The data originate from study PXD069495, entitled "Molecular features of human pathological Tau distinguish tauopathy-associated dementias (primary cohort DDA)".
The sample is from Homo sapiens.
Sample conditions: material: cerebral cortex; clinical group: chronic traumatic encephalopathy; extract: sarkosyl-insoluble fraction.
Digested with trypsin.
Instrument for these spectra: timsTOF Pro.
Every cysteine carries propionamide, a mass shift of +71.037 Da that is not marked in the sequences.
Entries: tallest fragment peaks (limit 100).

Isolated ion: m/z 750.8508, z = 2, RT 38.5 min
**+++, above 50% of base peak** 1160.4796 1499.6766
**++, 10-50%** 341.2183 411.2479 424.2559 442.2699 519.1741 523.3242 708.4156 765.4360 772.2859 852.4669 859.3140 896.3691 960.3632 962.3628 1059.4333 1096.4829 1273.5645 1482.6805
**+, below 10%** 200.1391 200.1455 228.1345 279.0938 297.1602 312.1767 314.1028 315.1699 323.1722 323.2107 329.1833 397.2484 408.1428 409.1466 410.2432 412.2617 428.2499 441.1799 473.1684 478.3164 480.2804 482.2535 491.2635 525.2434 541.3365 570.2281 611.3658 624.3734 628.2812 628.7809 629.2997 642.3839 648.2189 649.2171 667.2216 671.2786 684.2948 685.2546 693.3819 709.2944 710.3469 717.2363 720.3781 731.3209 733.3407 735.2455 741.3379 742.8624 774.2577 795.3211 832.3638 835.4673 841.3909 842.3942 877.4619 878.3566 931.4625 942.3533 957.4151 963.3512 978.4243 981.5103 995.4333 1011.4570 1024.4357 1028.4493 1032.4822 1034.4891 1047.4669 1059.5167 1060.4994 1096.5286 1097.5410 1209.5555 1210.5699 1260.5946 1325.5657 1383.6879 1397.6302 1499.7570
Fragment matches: 200.14 is a2 | 228.13 is b2 | 323.21 is b3-H2O | 341.22 is b3 | 424.26 is b4-H2O | 441.18 is y3 | 442.27 is b4 | 523.32 is b5-H2O | 541.34 is b5 | 570.23 is y4 | 624.37 is b6-H2O | 628.28 is y11-H2O^2 | 628.78 is y11-NH3^2 | 642.38 is b6 | 685.25 is y5 | 772.29 is y6 | 795.32 is y7-CH4SO | 859.31 is y7 | 896.37 is y8-CH4SO | 931.46 is b9 | 942.35 is y8-H2O | 960.36 is y8 | 995.43 is y9-CH4SO | 1059.43 is y9 | 1060.50 is b10 | 1096.48 is y10-CH4SO | 1160.48 is y10 | 1273.56 is y11
Possible peptides:
#1 NLLTVTSSDEM[Oxidation]M[Oxidation]K	secure, 99%
PTMs: oxidation on M11 and oxidation on M12
Calculated mass: 1499.6847 Da
Mass error: +1.5 ppm
Protein: DNA-dependent protein kinase catalytic subunit (PRKDC, P78527)
Location: 869-881